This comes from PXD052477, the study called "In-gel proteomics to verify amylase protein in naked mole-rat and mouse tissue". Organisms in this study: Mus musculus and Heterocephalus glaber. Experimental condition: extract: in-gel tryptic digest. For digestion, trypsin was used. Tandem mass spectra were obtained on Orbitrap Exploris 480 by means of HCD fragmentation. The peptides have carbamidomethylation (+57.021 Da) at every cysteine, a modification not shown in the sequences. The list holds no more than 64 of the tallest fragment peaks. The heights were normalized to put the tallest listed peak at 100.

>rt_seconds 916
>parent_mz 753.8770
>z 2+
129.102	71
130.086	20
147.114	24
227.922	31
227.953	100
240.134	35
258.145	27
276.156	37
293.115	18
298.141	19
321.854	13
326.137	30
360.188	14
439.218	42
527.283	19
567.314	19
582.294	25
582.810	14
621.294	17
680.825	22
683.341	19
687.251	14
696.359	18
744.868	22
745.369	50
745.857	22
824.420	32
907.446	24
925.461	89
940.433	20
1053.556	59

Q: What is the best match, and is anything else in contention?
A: (pyro)-QDVQKTQEKYEK (confidence 99%)

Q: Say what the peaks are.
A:
129.102 → y1-H2O
130.086 → y1-NH3
147.114 → y1
258.145 → y2-H2O
276.156 → y2
293.115 → YE internal
298.141 → a3
326.137 → b3
439.218 → y3
527.283 → y8²⁺
567.314 → y4
582.294 → b5
582.810 → y9-NH3²⁺
680.825 → b11²⁺
683.341 → b6
696.359 → y5
744.868 → prec-H2O²⁺
745.369 → prec-NH3²⁺
824.420 → y6
907.446 → y7-H2O
925.461 → y7
940.433 → b8
1053.556 → y8

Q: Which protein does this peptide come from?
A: Protein kinase C and casein kinase substrate in neurons protein 1 (Pacsin1, Q61644, Mus musculus), residues 197 to 208; number of other genes with the same peptide: 2.